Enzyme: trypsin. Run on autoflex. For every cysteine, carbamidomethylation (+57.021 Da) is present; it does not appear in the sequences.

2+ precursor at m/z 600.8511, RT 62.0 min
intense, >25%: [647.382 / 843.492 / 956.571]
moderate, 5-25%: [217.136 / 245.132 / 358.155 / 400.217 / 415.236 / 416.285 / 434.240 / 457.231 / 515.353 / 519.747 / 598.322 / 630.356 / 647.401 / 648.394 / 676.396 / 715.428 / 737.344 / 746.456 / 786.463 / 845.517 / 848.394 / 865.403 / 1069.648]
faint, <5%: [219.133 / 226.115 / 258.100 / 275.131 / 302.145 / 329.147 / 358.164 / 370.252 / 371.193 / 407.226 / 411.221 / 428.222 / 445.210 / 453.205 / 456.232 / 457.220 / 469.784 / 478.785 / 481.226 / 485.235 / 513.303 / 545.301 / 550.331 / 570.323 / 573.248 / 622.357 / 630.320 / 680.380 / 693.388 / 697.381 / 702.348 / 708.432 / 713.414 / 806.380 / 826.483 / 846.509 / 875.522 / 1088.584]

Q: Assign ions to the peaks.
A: y4 at 416.285; y5 +V at 515.353; y7 +EA at 715.428; y8 +A at 786.463; y9 +G at 843.492; y10 +L at 956.571; y10(2+) at 478.785; y11 +L at 1069.648; b2 +ML at 245.132; b4 +LG at 415.236; y9-17 at 826.483; y10-18(2+) at 469.784; a2 at 217.136; internal LGAE at 371.193

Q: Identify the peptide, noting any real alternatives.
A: MLLGAEAVGLVK
Chance of being right: 0.99
Apparently also in the isolation window: EDIVVPVYLR, 2+, precursor 601.84. Ions: y4 at 550.331; y5 at 647.382; y6 at 746.456; y7 at 845.517